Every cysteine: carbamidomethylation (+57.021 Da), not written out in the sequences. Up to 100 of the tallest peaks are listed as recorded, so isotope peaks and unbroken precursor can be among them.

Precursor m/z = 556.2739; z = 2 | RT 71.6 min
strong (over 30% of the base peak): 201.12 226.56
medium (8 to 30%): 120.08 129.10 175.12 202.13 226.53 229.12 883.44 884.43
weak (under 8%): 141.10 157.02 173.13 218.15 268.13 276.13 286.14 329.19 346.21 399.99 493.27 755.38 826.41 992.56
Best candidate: DLGADFFQAK
Certainty: 99%
Mods: none; Formula: C51H74N12O16; Calculated mass: 1110.5346 Da; Explained intensity: 58%; Protein match: P-loop containing nucleoside triphosphate hydrolase protein (FOMPIDRAFT_1030434, S8FFW5); Position in protein: 175-184; Neutral mass: 1110.533 Da; Cleavage: one end was not made by the enzyme
Explained peaks: y2 at 218.15, y3 at 346.21, y4 at 493.27, y6 at 755.38, y7 at 826.41, y8 at 883.44, b2 at 229.12, b3 at 286.14, y1-H2O at 129.10, b3-H2O at 268.13, a2 at 201.12, int(FQ) at 276.13, imm(F) at 120.08, a2 M+1 at 202.13

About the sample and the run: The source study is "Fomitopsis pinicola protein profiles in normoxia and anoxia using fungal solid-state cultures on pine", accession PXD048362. The sample was sourced from Fomitopsis pinicola. Digestion: trypsin. Note that the instrument was Orbitrap Exploris 480.